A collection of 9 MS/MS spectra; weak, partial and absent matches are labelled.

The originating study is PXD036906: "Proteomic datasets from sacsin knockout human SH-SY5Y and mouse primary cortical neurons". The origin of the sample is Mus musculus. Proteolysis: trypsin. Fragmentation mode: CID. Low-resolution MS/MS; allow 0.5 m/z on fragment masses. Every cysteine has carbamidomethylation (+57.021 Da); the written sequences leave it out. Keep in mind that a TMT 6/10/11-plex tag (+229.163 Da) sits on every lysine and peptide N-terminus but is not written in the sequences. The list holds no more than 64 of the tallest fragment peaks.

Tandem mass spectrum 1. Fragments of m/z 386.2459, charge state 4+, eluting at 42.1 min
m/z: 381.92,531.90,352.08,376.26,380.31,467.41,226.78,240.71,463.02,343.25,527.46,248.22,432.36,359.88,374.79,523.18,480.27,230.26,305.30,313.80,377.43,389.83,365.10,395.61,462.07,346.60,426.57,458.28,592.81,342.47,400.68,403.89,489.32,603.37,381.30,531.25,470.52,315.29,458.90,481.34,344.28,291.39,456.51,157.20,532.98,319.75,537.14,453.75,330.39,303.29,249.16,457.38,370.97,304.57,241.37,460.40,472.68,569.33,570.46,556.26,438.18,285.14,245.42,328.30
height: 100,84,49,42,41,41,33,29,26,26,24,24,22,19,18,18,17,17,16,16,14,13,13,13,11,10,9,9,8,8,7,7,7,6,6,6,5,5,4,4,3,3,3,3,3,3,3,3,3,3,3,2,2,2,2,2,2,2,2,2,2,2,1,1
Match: not identified

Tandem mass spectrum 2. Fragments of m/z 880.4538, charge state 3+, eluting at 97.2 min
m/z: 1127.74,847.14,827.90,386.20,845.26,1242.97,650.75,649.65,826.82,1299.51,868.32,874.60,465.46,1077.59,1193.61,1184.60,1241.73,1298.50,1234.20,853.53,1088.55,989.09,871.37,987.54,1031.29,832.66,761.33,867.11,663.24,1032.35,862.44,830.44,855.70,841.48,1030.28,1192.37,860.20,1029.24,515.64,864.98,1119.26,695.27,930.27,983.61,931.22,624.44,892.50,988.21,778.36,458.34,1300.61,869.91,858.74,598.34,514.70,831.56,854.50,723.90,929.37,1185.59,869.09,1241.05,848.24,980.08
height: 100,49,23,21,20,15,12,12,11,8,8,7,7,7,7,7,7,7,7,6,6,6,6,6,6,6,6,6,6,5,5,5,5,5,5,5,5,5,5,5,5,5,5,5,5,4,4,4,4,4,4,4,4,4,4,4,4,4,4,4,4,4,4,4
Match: no peptide assigned

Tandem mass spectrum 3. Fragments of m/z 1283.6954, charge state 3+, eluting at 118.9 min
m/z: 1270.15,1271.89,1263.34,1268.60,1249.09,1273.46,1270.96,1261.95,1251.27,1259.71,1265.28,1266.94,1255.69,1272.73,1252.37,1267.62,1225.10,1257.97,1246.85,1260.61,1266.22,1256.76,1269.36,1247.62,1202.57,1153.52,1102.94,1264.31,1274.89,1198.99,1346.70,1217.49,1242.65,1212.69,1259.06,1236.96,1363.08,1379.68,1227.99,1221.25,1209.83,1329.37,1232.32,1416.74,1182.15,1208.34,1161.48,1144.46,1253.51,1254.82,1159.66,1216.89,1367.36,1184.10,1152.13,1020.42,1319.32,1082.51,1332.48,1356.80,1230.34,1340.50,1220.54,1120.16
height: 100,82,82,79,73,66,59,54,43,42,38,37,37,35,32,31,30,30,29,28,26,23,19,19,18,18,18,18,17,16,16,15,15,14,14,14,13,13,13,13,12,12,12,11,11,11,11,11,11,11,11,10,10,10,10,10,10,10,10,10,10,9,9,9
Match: none found

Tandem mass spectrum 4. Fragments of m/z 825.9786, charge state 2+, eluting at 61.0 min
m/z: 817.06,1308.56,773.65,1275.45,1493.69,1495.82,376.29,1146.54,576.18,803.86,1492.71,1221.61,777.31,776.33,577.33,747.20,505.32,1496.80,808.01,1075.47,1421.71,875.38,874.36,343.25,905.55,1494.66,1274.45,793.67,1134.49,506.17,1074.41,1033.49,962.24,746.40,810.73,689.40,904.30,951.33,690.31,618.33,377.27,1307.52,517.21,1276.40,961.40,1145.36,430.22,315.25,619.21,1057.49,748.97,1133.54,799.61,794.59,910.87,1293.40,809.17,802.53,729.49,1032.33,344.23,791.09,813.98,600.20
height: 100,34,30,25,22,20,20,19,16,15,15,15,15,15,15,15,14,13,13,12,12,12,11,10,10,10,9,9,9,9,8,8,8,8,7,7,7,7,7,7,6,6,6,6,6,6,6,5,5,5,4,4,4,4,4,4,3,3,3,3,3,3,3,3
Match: no confident match

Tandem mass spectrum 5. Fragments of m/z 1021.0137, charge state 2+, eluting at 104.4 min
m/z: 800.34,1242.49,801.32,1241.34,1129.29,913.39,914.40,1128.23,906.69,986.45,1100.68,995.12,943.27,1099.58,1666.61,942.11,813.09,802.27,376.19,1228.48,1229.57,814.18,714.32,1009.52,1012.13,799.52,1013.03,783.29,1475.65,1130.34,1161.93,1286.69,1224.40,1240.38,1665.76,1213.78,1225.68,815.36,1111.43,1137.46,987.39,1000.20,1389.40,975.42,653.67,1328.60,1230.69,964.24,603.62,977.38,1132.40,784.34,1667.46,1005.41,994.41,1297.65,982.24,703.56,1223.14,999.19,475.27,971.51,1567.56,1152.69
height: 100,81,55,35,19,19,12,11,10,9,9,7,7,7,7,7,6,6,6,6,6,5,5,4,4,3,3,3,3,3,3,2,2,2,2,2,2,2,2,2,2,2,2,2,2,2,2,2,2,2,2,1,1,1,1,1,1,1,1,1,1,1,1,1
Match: no peptide assigned

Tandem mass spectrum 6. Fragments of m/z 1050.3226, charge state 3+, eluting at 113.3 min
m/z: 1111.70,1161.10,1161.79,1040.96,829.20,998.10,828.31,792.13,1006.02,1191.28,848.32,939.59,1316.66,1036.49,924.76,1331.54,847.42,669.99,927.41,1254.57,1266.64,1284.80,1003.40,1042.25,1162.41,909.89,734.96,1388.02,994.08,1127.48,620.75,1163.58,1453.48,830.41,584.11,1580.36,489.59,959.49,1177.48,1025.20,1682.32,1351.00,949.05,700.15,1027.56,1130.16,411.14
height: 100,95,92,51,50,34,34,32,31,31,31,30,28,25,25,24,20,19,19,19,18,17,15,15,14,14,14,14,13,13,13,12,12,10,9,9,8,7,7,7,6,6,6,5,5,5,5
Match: IKPTTLQVENISIGGVLVPLELK [almost certain, 99%]
Order taken from the database: I1-K2, P3-Q7, V8-E9, S12-I13, V16-L17, P19-L20, E21-K23
Fragment matches:
828.31 y5
927.41 y6
700.15 b2
620.75 b7^2+
734.96 b9^2+
792.13 b10^2+
848.32 b11^2+
949.05 b13^2+
1006.02 b15^2+
1111.70 b17^2+
1161.10 b18^2+
1266.64 b20^2+
939.59 b13-H2O^2+

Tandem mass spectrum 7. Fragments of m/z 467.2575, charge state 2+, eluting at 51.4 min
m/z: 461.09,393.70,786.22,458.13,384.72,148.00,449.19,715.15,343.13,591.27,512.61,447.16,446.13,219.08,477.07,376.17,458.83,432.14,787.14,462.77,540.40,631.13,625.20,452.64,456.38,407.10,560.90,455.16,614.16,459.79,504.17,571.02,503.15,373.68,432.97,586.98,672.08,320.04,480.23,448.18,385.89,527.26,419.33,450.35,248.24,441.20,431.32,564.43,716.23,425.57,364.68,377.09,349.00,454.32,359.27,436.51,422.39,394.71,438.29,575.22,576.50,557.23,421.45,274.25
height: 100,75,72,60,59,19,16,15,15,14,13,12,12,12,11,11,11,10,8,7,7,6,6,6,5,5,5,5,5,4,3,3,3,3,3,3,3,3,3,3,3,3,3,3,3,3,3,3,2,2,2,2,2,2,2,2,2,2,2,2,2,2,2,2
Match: IPSSTAE [about even, 55%]
Fragment matches:
148.00 y1
219.08 y2
320.04 y3
407.10 y4
591.27 y6
343.13 b1
527.26 b3
614.16 b4
715.15 b5
786.22 b6
458.13 precursor-H2O^2+
716.23 b5 isotope
787.14 b6 isotope

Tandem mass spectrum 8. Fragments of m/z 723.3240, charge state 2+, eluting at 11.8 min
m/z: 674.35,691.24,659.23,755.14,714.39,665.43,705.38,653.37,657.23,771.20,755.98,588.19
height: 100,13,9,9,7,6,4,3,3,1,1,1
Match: GTSTDS[Phospho]PCRR [about even, 55%]
Fragment matches:
588.19 y4
755.14 y5
691.24 b5
657.23 y5-H3PO4
674.35 precursor-H3PO4^2+
714.39 precursor-H2O^2+
755.98 y5 isotope

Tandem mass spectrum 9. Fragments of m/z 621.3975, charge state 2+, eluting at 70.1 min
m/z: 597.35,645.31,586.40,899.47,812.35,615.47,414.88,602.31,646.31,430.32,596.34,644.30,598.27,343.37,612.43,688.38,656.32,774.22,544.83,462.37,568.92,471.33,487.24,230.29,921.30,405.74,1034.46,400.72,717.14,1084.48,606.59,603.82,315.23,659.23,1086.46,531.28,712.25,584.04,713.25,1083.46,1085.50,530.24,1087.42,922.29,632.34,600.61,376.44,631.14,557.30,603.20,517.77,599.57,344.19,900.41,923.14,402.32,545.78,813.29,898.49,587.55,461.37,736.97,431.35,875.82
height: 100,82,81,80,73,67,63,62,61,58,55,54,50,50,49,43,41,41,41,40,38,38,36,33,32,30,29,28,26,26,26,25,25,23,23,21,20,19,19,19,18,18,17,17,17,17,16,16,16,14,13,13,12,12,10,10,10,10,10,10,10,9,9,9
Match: none found